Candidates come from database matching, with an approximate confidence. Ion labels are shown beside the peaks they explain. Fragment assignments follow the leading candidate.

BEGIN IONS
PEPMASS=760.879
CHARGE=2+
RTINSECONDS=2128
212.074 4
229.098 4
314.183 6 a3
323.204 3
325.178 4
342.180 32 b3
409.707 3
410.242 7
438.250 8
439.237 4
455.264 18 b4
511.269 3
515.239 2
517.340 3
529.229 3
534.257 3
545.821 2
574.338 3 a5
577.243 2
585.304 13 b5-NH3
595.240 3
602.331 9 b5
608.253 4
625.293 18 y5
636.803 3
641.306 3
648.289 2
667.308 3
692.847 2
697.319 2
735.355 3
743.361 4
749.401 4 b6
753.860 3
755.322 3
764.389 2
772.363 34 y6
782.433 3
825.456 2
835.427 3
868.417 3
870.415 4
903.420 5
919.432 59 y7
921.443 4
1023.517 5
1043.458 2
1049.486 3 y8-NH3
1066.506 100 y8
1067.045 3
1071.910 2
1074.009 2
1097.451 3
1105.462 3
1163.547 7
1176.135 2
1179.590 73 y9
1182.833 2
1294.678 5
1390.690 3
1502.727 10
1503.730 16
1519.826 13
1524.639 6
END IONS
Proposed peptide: NNIIFFFNNSYK
Reliability: high
Also possible: none found
Modified residues: none
Calculated mass: 1519.7460 Da
Matched intensity: 65%
Backbone bonds with an ion: 5 of 11
Precursor neutral mass: 1519.743 Da

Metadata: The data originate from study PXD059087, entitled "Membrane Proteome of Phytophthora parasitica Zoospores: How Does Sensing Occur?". Sample from Phytophthora nicotianae. The sample: material: zoospore flagella membrane fraction; time: zoospore stage; medium: V8 liquid medium, then 2% water agar for 7 days, zoospores released in water; extract: membrane-enriched (Mem-PER), SDS-PAGE gel band in-gel tryptic digest. Digestion: trypsin. Instrument used: timsTOF Pro.